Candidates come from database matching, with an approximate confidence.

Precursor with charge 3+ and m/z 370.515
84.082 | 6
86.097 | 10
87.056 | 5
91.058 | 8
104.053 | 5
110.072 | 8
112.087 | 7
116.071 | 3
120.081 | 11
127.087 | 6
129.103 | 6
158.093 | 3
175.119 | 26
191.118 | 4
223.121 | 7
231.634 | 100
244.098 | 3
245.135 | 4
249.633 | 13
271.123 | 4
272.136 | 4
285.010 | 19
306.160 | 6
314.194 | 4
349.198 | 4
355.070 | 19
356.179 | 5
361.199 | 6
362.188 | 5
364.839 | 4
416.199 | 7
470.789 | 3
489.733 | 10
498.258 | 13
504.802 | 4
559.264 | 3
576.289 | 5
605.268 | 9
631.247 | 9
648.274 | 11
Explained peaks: -
Match: unidentified
Measured neutral mass: 1108.523 Da

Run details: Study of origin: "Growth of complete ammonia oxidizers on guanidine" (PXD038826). The analysed material came from Candidatus Nitrospira inopinata. enzyme=trypsin. Instrument used: Q Exactive HF. Fragmentation used: HCD.